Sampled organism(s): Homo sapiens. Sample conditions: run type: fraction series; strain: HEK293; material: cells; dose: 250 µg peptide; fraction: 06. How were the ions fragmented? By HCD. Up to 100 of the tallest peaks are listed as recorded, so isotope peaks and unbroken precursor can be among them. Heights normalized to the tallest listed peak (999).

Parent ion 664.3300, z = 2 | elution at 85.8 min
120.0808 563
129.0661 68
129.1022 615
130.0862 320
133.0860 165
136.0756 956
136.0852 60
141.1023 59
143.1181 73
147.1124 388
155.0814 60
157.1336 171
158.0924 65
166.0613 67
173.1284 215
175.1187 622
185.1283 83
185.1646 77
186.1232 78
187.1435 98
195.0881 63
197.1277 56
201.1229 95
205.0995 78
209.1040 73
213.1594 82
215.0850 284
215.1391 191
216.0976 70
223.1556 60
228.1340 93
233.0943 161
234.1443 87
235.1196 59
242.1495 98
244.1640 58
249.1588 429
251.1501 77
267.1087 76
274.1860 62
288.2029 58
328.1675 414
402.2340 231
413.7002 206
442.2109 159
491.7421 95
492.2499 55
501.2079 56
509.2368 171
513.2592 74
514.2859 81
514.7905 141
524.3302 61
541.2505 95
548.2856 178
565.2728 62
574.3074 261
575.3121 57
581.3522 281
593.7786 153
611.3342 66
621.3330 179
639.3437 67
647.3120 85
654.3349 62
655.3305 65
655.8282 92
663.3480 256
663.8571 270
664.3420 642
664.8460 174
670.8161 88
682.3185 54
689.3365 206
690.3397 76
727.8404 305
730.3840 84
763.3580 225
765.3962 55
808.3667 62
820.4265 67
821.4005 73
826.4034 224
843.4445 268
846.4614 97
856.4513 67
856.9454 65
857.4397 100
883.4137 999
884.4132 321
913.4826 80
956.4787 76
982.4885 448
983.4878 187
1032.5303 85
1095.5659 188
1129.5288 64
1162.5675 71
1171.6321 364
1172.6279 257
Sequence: MTLVGHDNWVR 99%
Modified residues: none | Chemical formula: C58H90N18O16S | Monoisotopic mass: 1326.6503 Da | Explained intensity: 30% | Bond coverage: 8 of 10 | Protein: Platelet-activating factor acetylhydrolase IB subunit beta (PAFAH1B1, P43034) | Protein positions: 332-342 | Protein's organism: Homo sapiens | Measured neutral mass: 1326.645 Da | Order not shown by the fragments: M1-T2, N8-W9
Fragment annotation:
175.1187,y1
274.1860,y2
574.3074,y4
689.3365,y5
413.7002,y6 2+
883.4137,y7
442.2109,y7 2+
982.4885,y8
491.7421,y8 2+
1095.5659,y9
548.2856,y9 2+
233.0943,b2
158.0924,y1-NH3
215.0850,b2-H2O
328.1675,b3-H2O
205.0995,a2
655.3305,p-H2O 2+
575.3121,y4 isotope
655.8282,p-H2O 2+ isotope
690.3397,y5 isotope
884.4132,y7 isotope
983.4878,y8 isotope